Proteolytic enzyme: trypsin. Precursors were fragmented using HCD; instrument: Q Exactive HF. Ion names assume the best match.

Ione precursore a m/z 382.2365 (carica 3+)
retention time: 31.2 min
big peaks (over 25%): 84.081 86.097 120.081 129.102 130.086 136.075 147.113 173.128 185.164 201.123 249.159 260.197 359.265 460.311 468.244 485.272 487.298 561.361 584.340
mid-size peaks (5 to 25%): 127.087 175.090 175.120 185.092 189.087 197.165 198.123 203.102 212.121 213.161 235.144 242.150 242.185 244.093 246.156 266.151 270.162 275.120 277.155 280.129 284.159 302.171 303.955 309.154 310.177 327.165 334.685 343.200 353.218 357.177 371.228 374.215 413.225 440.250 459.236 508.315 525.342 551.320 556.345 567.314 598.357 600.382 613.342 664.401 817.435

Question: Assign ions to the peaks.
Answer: y1 = 147.113; y2 = 260.197; y3 = 359.265; y4 = 460.311; y5 = 561.361; b2 = 242.185; b3 = 371.228; b4 = 485.272; b5 = 584.340; b6++ = 343.200; y1-H2O = 129.102; y1-NH3 = 130.086; b3-H2O = 353.218; b4-NH3 = 468.244; b5-NH3 = 567.314; b5-NH3++ = 284.159; b6-NH3++ = 334.685; a5 = 556.345; internal VTT = 302.171; internal IEN = 357.177; imm K-NH3 = 84.081; imm L/I = 86.097

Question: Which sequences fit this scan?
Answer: KIENVTTVLK
Confidence: firm
Close rivals: none